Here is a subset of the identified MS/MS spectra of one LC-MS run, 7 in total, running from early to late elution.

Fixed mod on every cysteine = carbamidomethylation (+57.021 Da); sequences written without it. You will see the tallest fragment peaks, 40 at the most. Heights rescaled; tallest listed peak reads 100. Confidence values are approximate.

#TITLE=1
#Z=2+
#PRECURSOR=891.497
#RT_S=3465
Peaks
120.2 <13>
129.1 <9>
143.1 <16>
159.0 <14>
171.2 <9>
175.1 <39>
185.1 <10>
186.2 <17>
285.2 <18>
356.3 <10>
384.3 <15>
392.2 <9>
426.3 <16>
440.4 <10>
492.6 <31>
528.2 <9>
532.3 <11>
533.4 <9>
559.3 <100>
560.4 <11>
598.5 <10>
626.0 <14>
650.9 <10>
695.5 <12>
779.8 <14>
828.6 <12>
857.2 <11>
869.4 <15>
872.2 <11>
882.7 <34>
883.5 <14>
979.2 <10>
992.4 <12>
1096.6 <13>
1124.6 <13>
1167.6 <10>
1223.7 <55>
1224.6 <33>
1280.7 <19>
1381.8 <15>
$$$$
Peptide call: GINVTLAERGPDGTLIR
Conf.: confident
Elemental formula: C76H132N24O25
Assigned peaks:
a2 143.1
b2 171.2
y1 175.1
b3 285.2
a4 356.3
b4 384.3
y9^2+ 492.6
y5 559.3
y5 13C 560.4
b6 598.5
y8 828.6
parent-18^2+ 882.7
y10-17 1096.6
y11-17 1167.6
b12 1223.7
b12 13C 1224.6
b13 1280.7
b14 1381.8

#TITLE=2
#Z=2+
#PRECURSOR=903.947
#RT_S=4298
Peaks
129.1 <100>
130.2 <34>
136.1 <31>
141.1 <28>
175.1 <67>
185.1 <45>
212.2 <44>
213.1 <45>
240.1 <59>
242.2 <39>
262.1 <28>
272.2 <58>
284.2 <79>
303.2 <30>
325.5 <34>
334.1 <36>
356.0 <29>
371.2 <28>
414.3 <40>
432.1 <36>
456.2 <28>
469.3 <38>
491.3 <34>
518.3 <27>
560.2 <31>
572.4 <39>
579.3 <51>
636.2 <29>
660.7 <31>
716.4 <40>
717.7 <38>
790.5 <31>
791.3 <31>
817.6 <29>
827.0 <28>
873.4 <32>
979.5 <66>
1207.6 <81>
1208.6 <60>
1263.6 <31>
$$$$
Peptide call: EQQTLEVYEDGNILR
Conf.: probable
Elemental formula: C77H123N21O29
Assigned peaks:
imm(Y) 136.1
y1 175.1
b2-18 240.1
b4-18 469.3
y5 572.4
y8 979.5
y10 1207.6
y10 13C 1208.6

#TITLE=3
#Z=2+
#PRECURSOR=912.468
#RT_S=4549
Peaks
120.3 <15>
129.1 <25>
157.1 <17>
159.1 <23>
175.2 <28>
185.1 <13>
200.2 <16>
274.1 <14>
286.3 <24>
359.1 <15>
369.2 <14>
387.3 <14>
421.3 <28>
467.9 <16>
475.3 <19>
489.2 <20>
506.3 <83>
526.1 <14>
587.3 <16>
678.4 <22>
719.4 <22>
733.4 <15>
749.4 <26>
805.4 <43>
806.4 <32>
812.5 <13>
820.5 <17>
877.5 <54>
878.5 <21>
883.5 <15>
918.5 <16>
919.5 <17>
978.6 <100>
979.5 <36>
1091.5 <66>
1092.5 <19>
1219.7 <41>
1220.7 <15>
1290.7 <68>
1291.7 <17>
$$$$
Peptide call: FTDGIAQLTGAATAPAYR
Conf.: confident
Elemental formula: C81H126N22O26
Assigned peaks:
y1-18 157.1
y1 175.2
b4 421.3
y4-17 489.2
y4 506.3
b6-18 587.3
y6 678.4
b7 733.4
y7 749.4
y8 820.5
y9 877.5
y9 13C 878.5
a9 919.5
y10 978.6
y10 13C 979.5
y11 1091.5
y11 13C 1092.5
y12 1219.7
y12 13C 1220.7
y13 1290.7
y13 13C 1291.7

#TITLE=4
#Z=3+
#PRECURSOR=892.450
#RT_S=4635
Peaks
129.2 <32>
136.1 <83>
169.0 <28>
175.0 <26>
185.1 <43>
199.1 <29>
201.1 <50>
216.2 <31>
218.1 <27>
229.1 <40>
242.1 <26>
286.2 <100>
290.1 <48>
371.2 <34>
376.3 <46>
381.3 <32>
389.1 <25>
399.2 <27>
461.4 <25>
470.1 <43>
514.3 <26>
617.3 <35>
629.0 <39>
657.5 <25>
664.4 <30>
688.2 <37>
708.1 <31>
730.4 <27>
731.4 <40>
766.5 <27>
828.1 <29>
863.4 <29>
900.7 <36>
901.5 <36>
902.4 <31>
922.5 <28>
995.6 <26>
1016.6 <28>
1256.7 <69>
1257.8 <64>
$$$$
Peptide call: DLGLAM(+15.99)AAVSSTGASAPLGSHAAEIYAK
Conf.: probable
Elemental formula: C115H187N31O40S
Assigned peaks:
y1-18 129.2
imm(Y) 136.1
a2 201.1
y2 218.1
b2 229.1
b3 286.2
y3 381.3
b4 399.2
b5 470.1
b6 617.3
y12^2+ 629.0
y21-18^3+ 657.5
y13^2+ 664.4
b7 688.2
y14^2+ 708.1
y23-18^3+ or y23-17^3+ 730.4
y12 1256.7
y12 13C 1257.8

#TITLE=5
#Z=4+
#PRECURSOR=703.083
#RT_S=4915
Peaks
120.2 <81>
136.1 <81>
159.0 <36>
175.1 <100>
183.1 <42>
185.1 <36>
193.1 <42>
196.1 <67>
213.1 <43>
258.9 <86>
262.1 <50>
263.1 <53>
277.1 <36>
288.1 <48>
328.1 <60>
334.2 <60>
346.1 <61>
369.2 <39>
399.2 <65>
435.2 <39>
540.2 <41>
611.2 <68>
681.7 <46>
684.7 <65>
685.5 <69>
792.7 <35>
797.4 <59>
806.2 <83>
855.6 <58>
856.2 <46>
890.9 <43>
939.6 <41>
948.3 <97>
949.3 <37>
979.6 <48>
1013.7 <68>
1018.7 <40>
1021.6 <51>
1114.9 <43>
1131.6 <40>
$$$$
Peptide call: EM(+15.99)SAFDAFNAVQDHVLHAAQAHIDR
Conf.: confident
Elemental formula: C121H181N37O39S
Assigned peaks:
imm(F) 120.2
y1 175.1
b2 277.1
b4 435.2
y4 540.2
y5 611.2
y18^3+ 681.7
y12^2+ 684.7
y21^3+ 792.7
y14^2+ 806.2
y15^2+ 855.6
y16^2+ 890.9
y17^2+ 948.3
y9 1018.7
y18^2+ 1021.6
y20^2+ 1114.9
y10 1131.6

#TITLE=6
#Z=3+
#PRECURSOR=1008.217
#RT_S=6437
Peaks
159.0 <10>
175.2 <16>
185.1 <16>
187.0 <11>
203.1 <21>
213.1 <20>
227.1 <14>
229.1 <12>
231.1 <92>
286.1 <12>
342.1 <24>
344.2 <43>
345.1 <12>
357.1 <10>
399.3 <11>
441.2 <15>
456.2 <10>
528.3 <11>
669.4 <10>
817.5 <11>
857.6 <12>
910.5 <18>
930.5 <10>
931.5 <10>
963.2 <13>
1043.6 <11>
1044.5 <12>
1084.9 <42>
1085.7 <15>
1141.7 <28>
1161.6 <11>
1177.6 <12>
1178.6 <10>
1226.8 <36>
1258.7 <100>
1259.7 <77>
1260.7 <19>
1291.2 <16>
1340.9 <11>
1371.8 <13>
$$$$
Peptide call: TEIVEGLLGADLVGFHLPGGAQNFLVLSR
Conf.: probable
Elemental formula: C138H220N36O40
Assigned peaks:
y1 175.2
a2 203.1
b2-18 213.1
b2 231.1
b3 344.2
b16-18^2+ 817.5
y18^2+ 963.2
y21^2+ 1084.9
y11 1161.6
y12 1258.7
y12 13C 1259.7
y25^2+ 1291.2
y13 1371.8

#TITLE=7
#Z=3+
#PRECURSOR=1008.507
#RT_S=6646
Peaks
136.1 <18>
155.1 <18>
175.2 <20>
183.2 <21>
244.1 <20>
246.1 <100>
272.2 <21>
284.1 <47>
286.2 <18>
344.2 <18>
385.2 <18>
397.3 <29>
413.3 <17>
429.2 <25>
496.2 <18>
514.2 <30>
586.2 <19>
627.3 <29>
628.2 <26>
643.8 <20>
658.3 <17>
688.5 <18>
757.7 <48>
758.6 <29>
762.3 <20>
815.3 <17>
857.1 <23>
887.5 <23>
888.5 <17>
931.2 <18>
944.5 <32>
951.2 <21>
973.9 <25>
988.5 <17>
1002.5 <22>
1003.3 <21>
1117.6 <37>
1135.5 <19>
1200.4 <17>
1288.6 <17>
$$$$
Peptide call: GDVLELIDDIKDAIPGELDDAQDVLDAR
Conf.: probable
Elemental formula: C129H211N33O50
Assigned peaks:
b2-18 155.1
y1 175.2
a3 244.1
y2 246.1
b3 272.2
b4 385.2
b5-18 496.2
b5 514.2
b6 627.3
y14^2+ 757.7
y21^3+ 762.3
y8 887.5
y26^3+ 951.2
y9 1002.5
y10 1117.6

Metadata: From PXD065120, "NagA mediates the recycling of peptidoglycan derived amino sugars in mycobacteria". Organism: Mycolicibacterium smegmatis. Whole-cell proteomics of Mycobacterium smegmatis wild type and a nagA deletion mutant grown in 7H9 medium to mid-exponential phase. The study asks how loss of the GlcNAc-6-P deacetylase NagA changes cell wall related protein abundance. Cells grown in 7H9 to OD600 0.8, lysed by lysozyme, bead-beating and sonication; proteins run briefly on SDS-PAGE, in-gel trypsin digestion; nanoLC on Orbitrap Fusion, HCD, label-free. Recorded for this sample: material: whole cells; medium: Middlebrook 7H9; time: mid-exponential phase (OD600 0.8); genotype: nagA deletion mutant. Cleavage enzyme: trypsin. Analysis was carried out on Orbitrap Fusion. Fragment m/z values are accurate only to about 0.5.